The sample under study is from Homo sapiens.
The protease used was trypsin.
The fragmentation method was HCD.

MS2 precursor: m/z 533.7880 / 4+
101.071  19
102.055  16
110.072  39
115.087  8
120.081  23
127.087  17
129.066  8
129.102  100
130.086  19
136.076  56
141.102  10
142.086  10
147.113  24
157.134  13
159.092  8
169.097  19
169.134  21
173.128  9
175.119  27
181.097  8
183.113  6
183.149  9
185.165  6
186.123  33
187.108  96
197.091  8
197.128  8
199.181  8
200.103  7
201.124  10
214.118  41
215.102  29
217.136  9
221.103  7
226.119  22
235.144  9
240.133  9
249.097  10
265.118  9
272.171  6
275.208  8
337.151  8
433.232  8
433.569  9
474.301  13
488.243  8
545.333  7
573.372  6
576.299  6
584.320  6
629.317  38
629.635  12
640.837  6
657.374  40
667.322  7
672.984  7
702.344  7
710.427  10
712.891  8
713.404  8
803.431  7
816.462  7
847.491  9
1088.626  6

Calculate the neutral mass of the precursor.
2131.123 Da, calculated as (m/z − 1.00728) × 4.

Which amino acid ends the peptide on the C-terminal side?
It is lysine (K).

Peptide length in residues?
It has 18 residues.

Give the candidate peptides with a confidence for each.
DVVNVYEPQLQHHVAQKK - 0.99

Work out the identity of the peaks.
147.113 y1; 275.208 y2; 474.301 y4; 573.372 y5; 710.427 y6; 847.491 y7; 1088.626 y9; 657.374 y11²⁺; 803.431 y13²⁺; 215.102 b2; 129.102 y1-H2O; 130.086 y1-NH3; 712.891 y12-H2O²⁺; 197.091 b2-H2O; 187.108 a2; 101.071 imm. Q; 102.055 imm. E; 110.072 imm. H; 136.076 imm. Y

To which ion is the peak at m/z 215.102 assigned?
At m/z 215.102 the ion is b2, which denotes the first 2 residues (DV), charge 1+.

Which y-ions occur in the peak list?
y1, y2, y4, y5, y6, y7, y9, y11 and y13.

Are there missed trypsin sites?
The chain stayed uncut after K17, which makes 1.

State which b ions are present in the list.
b2.